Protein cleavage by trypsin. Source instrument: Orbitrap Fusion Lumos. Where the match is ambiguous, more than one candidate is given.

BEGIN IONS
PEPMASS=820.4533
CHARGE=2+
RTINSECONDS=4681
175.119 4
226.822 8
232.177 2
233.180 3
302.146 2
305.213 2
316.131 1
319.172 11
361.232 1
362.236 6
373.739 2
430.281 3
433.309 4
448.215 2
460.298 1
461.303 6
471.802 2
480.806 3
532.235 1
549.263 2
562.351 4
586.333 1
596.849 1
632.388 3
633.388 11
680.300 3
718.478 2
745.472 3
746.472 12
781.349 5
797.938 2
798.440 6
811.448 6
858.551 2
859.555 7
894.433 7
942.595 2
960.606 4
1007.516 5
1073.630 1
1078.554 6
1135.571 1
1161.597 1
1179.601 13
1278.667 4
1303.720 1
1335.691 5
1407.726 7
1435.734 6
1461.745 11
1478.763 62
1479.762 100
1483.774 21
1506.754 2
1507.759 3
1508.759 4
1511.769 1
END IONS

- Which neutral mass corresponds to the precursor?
  (m/z − 1.00728) × 2 = 1638.892 Da.

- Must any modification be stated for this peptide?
  Yes, the peptide is modified: a TMTpro tag on the N-terminus.

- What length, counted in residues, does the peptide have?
  13 residues.

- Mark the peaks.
  y1 +R at 175.119 | y3 +SG at 319.172 | y4 +E at 448.215 | y5 +T at 549.263 | y6 +M at 680.300 | y7 +T at 781.349 | y8 +I at 894.433 | y9 +I at 1007.516 | y10 +A at 1078.554 | y11 +T at 1179.601 | y12 +V at 1278.667 | b1 +[TMTpro]-G at 362.236 | b2 +V at 461.303 | b3 +T at 562.351 | b4 +A at 633.388 | b5 +I at 746.472 | b6 +I at 859.555 | b7 +T at 960.606 | y3-17 at 302.146 | y5-17 at 532.235 | y11-18 at 1161.597 | b7-18 at 942.595 | b8-18 at 1073.630 | b10-18 at 1303.720 | a2 at 433.309 | a5 at 718.478 | p-18(2+) at 811.448 | tag ion at 305.213

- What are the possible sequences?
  {"[TMTpro]-GVTAIITMTESGR": "high, 99%"}

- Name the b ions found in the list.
  b1, b2, b3, b4, b5, b6 and b7.

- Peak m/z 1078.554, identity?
  Ion: y10. m/z: 1078.554. Corresponds to the last 10 residues (AIITMTESGR), charge 1+.

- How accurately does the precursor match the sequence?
  Referenced to the computed m/z of 820.4540, the error is -0.9 ppm.